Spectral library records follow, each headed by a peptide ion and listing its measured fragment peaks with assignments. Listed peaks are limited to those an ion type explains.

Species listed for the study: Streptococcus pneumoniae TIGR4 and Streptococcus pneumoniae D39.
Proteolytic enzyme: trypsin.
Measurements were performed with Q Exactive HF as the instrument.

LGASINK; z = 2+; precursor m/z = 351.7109
84.081 4 "immonium K-NH3"
86.097 100 "immonium L/I"
143.117 7 "a2"
147.113 5 "y1"
171.110 18 "b2"
173.128 5 "SI-CO internal"
201.125 3 "SI internal"
216.097 8 "GAS internal"
228.137 2 "IN internal"
242.152 1 "b3"
244.129 8 "y2-NH3"
261.155 30 "y2"
301.189 3 "a4"
311.172 5 "b4-H2O"
329.185 3 "b4"
374.240 4 "y3"
461.273 5 "y4"
532.302 3 "y5"
589.331 12 "y6"
Estimated confidence: firm

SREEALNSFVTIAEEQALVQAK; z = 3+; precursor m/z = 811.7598
187.144 30 "TI-CO internal"
200.101 14 "QA internal"
215.139 13 "TI internal"
218.151 51 "y2"
228.132 28 "LN internal"
328.200 54 "y3-H2O"
329.189 51 "y3-NH3"
346.208 63 "y3"
387.148 14 "EEQ internal"
400.693 13 "b7²⁺"
435.210 37 "b8-H2O²⁺"
435.703 22 "b8-NH3²⁺"
444.214 16 "b8²⁺"
445.277 89 "y4"
458.185 16 "AEEQ internal"
502.217 20 "b4"
558.356 36 "y5"
573.262 29 "b5"
609.301 22 "b11-NH3²⁺"
617.798 13 "b11²⁺"
629.388 44 "y6"
686.359 49 "b6"
740.425 17 "y7-NH3"
800.390 39 "b7"
869.411 54 "b8-H2O"
886.492 34 "y8"
887.415 82 "b8"
1015.534 55 "y9"
1034.495 100 "b9"
1086.575 76 "y10"
1105.556 33 "a10"
1133.555 41 "b10"
1206.606 14 "a11"
1216.604 69 "b11-H2O"
1217.579 43 "b11-NH3"
1234.623 47 "b11"
1300.702 23 "y12"
Estimated confidence: firm

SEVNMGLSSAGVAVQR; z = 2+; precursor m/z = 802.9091
175.119 65 "y1"
189.088 37 "a2"
216.099 40 "SAG internal"
217.083 66 "b2"
316.152 42 "b3"
629.377 35 "y6"
700.403 26 "y7"
787.437 43 "y8"
874.465 85 "y9"
1044.579 100 "y11"
Estimated confidence: firm

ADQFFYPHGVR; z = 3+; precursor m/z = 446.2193
101.071 22 "immonium Q"
110.073 25 "immonium H"
120.081 82 "immonium F"
136.076 70 "immonium Y"
159.079 15 "a2"
234.640 19 "y4²⁺"
283.159 41 "y5²⁺"
331.209 23 "y3"
468.275 16 "y4"
565.317 100 "y5"
728.377 32 "y6"
875.461 20 "y7"
Estimated confidence: firm

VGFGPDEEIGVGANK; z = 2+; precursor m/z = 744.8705
120.081 100 "immonium F"
129.103 28 "a2"
147.112 12 "y1"
157.097 12 "b2"
177.100 12 "GF-CO internal"
185.093 7 "PD-CO internal"
205.097 12 "GF internal"
213.086 16 "PD internal"
214.120 8 "GVG internal"
244.129 6 "y2-NH3"
261.153 19 "y2"
270.109 17 "GPD internal"
342.128 10 "PDE internal"
372.181 6 "y4-NH3"
389.217 43 "y4"
417.177 6 "FGPD internal"
488.281 14 "y5"
545.305 67 "y6"
564.770 9 "y11²⁺"
658.392 32 "y7"
787.442 22 "y8"
916.462 20 "y9"
1031.492 20 "y10"
1185.564 11 "y12"
Estimated confidence: firm

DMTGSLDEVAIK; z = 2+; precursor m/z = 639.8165
129.102 30 "y1-H2O"
130.087 14 "y1-NH3"
147.113 31 "y1"
219.080 100 "a2"
246.106 14 "TGS internal"
247.074 28 "b2"
331.237 21 "y3"
348.122 13 "b3"
559.343 18 "y5"
674.367 17 "y6"
931.515 20 "y9"
Estimated confidence: firm